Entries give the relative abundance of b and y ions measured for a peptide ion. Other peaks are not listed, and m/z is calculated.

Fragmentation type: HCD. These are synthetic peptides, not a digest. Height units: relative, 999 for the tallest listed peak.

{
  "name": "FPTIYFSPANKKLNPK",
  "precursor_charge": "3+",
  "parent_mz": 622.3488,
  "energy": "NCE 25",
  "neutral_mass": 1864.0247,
  "mz": [147.1128, 244.1656, 245.1284, 346.1761, 358.2085, 364.2449, 421.2664, 459.2602, 471.2926, 505.3113, 548.8273, 599.3875, 703.8932, 727.4825, 760.4352, 769.3920, 810.9590, 841.5254, 856.4240, 859.4854, 1009.6153, 1096.6473],
  "RelativeIntensity": [99, 104, 224, 146, 21, 18, 53, 45, 32, 149, 154, 53, 999, 20, 409, 24, 793, 20, 29, 207, 40, 32],
  "label": ["y1", "y2", "b2", "b3", "y3", "y6²⁺", "y7²⁺", "b4", "y4", "y9²⁺", "y10²⁺", "y5", "y12²⁺", "y6", "y13²⁺", "b6", "y14²⁺", "y7", "b7", "y15²⁺", "y9", "y10"]
}

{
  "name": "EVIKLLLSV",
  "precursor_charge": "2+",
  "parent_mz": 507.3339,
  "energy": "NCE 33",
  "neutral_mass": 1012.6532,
  "mz": [118.0863, 205.1183, 229.1183, 318.2024, 342.2024, 431.2864, 470.2973, 583.3813, 672.4655, 696.4655, 785.5495, 809.5495, 896.5815],
  "RelativeIntensity": [474, 999, 151, 42, 46, 19, 50, 122, 100, 163, 145, 71, 26],
  "label": ["y1", "y2", "b2", "y3", "b3", "y4", "b4", "b5", "y6", "b6", "y7", "b7", "b8"]
}

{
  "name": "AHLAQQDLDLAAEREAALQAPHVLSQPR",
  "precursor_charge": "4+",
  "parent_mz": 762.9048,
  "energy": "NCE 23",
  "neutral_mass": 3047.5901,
  "mz": [209.1033, 272.1717, 322.1874, 393.2245, 418.7405, 467.2669, 487.2623, 502.7854, 521.2831, 558.3129, 566.8147, 600.3464, 623.3568, 625.0062, 648.6852, 649.3416, 658.8753, 686.3799, 699.4148, 706.0309, 724.7222, 758.9152, 762.4169, 764.3686, 784.0681, 800.7592, 817.0909, 836.4737, 843.4454, 854.7856, 866.9343, 877.4526, 883.7963, 886.1316, 901.4870, 902.4528, 909.8106, 933.5265, 937.0056, 947.5053, 958.9949, 972.5241, 992.4796, 1004.5636, 1023.0242, 1029.0662, 1058.5427, 1086.5796, 1132.6222, 1143.1217, 1200.6351, 1264.6644, 1532.7816],
  "RelativeIntensity": [999, 27, 596, 218, 29, 314, 50, 67, 107, 47, 32, 139, 17, 22, 18, 55, 12, 206, 112, 14, 33, 662, 118, 47, 104, 117, 47, 70, 215, 23, 32, 15, 15, 331, 12, 76, 835, 212, 35, 907, 65, 26, 62, 41, 60, 22, 131, 30, 22, 35, 59, 31, 12],
  "label": ["b2", "y2", "b3", "b4", "y7²⁺", "y8²⁺", "y4", "y9²⁺", "b5", "y15³⁺", "y10²⁺", "y5", "y11²⁺", "y17³⁺", "y18³⁺", "b6", "y12²⁺", "y19³⁺", "y6", "b20³⁺", "y20³⁺", "y14²⁺", "y21³⁺", "b7", "b22³⁺", "y22³⁺", "b23³⁺", "y7", "y23³⁺", "b24³⁺", "b16²⁺", "b8", "b25³⁺", "y24³⁺", "y16²⁺", "b17²⁺", "y25³⁺", "y8", "y17²⁺", "y26³⁺", "b18²⁺", "y18²⁺", "b9", "y9", "b19²⁺", "y19²⁺", "b20²⁺", "y20²⁺", "y10", "y21²⁺", "y22²⁺", "y23²⁺", "b14"]
}

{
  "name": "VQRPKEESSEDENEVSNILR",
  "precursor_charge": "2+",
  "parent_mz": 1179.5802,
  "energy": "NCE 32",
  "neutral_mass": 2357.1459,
  "mz": [175.1190, 228.1343, 288.2030, 384.2354, 401.2871, 515.3300, 602.3621, 609.3831, 643.3046, 701.4304, 738.4257, 829.3687, 830.4730, 867.4683, 878.9028, 922.4189, 944.5160, 987.9662, 1035.9823, 1066.0167, 1073.5586, 1092.5244, 1130.0460, 1170.5750, 1188.5854, 1285.6019, 1317.6281, 1414.6445, 1491.6921, 1620.7347, 1657.7300, 1756.7985, 1957.8734, 1974.9250],
  "RelativeIntensity": [528, 111, 57, 657, 55, 52, 84, 85, 32, 299, 222, 96, 57, 240, 55, 55, 213, 118, 103, 84, 960, 44, 32, 999, 233, 765, 35, 146, 186, 119, 113, 37, 51, 234],
  "label": ["y1", "b2", "y2", "b3", "y3", "y4", "y5", "b5", "b11²⁺", "y6", "b6", "b14²⁺", "y7", "b7", "b15²⁺", "b16²⁺", "y8", "y17²⁺", "b18²⁺", "y18²⁺", "y9", "b19²⁺", "y19²⁺", "b10", "y10", "b11", "y11", "b12", "y13", "y14", "b14", "b15", "b17", "y17"]
}

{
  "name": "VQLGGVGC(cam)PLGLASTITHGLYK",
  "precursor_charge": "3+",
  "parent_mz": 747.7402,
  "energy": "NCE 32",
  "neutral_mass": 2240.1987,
  "mz": [147.1128, 212.1337, 228.1343, 309.1739, 310.1761, 341.2183, 359.6978, 398.2398, 416.2398, 423.2602, 455.2613, 466.7636, 480.2816, 510.2797, 545.7982, 554.3297, 602.3402, 611.3511, 617.3406, 630.8510, 687.3930, 718.3882, 735.9194, 771.3818, 815.9347, 831.4723, 844.4454, 893.9797, 922.4904, 932.5200, 951.0011, 981.5186, 1007.5432, 1019.5520, 1038.5400, 1090.5891, 1151.6241, 1203.6732, 1260.6947, 1373.7787, 1470.8315, 1630.8622, 1687.8835],
  "RelativeIntensity": [39, 2, 999, 3, 86, 95, 4, 20, 5, 16, 31, 9, 110, 23, 25, 27, 6, 14, 92, 32, 13, 121, 279, 46, 58, 52, 98, 20, 51, 56, 133, 5, 168, 157, 22, 203, 4, 53, 193, 28, 239, 9, 17],
  "label": ["y1", "y3²⁺", "b2", "y5²⁺", "y2", "b3", "y6²⁺", "b4", "y7²⁺", "y3", "b5", "y8²⁺", "y4", "y9²⁺", "y10²⁺", "b6", "y11²⁺", "b7", "y5", "y12²⁺", "y13²⁺", "y6", "y14²⁺", "b8", "y15²⁺", "y7", "y16²⁺", "y17²⁺", "y18²⁺", "y8", "y19²⁺", "b10", "y20²⁺", "y9", "b11", "y10", "b12", "y11", "y12", "y13", "y14", "y15", "y16"]
}

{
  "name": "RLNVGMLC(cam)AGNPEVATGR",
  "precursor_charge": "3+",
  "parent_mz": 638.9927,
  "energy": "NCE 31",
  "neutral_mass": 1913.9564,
  "mz": [175.1190, 232.1404, 270.6663, 333.1881, 365.1981, 384.2354, 392.7285, 404.2252, 472.7439, 483.3038, 503.2936, 540.3253, 632.3362, 671.3657, 729.3890, 784.4498, 843.4319, 900.4534, 944.4805, 971.4905, 1015.5176, 1072.5391, 1131.5211, 1186.5819],
  "RelativeIntensity": [249, 24, 17, 25, 448, 32, 32, 260, 21, 86, 411, 224, 173, 589, 999, 457, 83, 321, 163, 205, 87, 149, 97, 198],
  "label": ["y1", "y2", "b5²⁺", "y3", "y7²⁺", "b3", "b7²⁺", "y4", "b8²⁺", "b4", "y5", "b5", "y6", "b6", "y7", "b7", "y8", "y9", "b8", "y10", "b9", "b10", "y11", "b11"]
}

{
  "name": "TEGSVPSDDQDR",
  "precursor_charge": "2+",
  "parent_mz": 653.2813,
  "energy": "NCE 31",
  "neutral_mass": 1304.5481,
  "mz": [175.1190, 231.0975, 288.1190, 375.1510, 416.6752, 418.2045, 466.2094, 474.2195, 533.2314, 648.2584, 735.2904, 832.3431, 931.4116, 1018.4436, 1075.4651],
  "RelativeIntensity": [40, 161, 67, 97, 108, 47, 15, 49, 32, 10, 30, 999, 64, 33, 169],
  "label": ["y1", "b2", "b3", "b4", "y7²⁺", "y3", "y8²⁺", "b5", "y4", "y5", "y6", "y7", "y8", "y9", "y10"]
}

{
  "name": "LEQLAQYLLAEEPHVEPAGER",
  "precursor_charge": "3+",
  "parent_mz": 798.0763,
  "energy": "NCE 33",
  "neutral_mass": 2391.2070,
  "mz": [175.1190, 181.0951, 243.1339, 361.1830, 371.1925, 432.2201, 447.7250, 484.2766, 496.2514, 529.2729, 555.3137, 560.7727, 658.3155, 660.8126, 683.3723, 717.3546, 757.3839, 773.8966, 846.4356, 855.4283, 894.4428, 919.4576, 954.9761, 991.4955, 1011.5182, 1120.5382, 1249.5808, 1320.6179, 1433.7019, 1546.7860],
  "RelativeIntensity": [407, 58, 607, 62, 999, 55, 254, 113, 539, 869, 98, 40, 462, 293, 56, 351, 388, 234, 68, 151, 154, 59, 108, 961, 85, 213, 214, 335, 189, 78],
  "label": ["y1", "y3²⁺", "b2", "y3", "b3", "y4", "y8²⁺", "b4", "y9²⁺", "y5", "b5", "y10²⁺", "y6", "y12²⁺", "b6", "y13²⁺", "y7", "y14²⁺", "b7", "y15²⁺", "y8", "y16²⁺", "y17²⁺", "y9", "y18²⁺", "y10", "y11", "y12", "y13", "y14"]
}

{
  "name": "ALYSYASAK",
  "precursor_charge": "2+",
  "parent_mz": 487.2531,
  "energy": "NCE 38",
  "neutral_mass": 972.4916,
  "mz": [147.1128, 185.1284, 218.1499, 305.1819, 376.2191, 539.2824, 626.3144, 789.3777],
  "RelativeIntensity": [999, 338, 291, 728, 342, 269, 614, 373],
  "label": ["y1", "b2", "y2", "y3", "y4", "y5", "y6", "y7"]
}

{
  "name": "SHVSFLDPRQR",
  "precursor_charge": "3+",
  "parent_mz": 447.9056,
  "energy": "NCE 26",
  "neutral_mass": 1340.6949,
  "mz": [175.1190, 225.0982, 278.6693, 324.1666, 411.1987, 466.2591, 509.7751, 556.3314, 558.2671, 559.3093, 627.8387, 671.3511, 671.3583, 786.3781],
  "RelativeIntensity": [25, 130, 999, 82, 20, 7, 60, 8, 27, 115, 7, 18, 18, 117],
  "label": ["y1", "b2", "y4²⁺", "b3", "b4", "y7²⁺", "y8²⁺", "y4", "b5", "y9²⁺", "y10²⁺", "b6", "y5", "b7"]
}

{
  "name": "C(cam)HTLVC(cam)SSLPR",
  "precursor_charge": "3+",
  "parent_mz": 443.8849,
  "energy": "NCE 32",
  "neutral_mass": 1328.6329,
  "mz": [175.1190, 272.1717, 298.0968, 360.1789, 385.2558, 399.1445, 472.2878, 512.2286, 559.3198, 611.2970, 719.3505, 818.4189],
  "RelativeIntensity": [289, 492, 378, 85, 217, 377, 534, 523, 999, 354, 416, 19],
  "label": ["y1", "y2", "b2", "y6²⁺", "y3", "b3", "y4", "b4", "y5", "b5", "y6", "y7"]
}

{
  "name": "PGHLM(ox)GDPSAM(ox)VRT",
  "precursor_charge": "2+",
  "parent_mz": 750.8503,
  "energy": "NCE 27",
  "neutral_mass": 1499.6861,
  "mz": [292.1404, 405.2245, 552.2599, 563.7365, 609.2814, 673.8132, 691.3212, 702.3239, 724.3083, 777.3923, 892.4193, 949.4407, 1096.4762, 1209.5602],
  "RelativeIntensity": [239, 244, 157, 23, 21, 660, 70, 153, 802, 999, 60, 210, 219, 122],
  "label": ["b3", "b4", "b5", "b11²⁺", "b6", "y12²⁺", "b13²⁺", "y13²⁺", "b7", "y7", "y8", "y9", "y10", "y11"]
}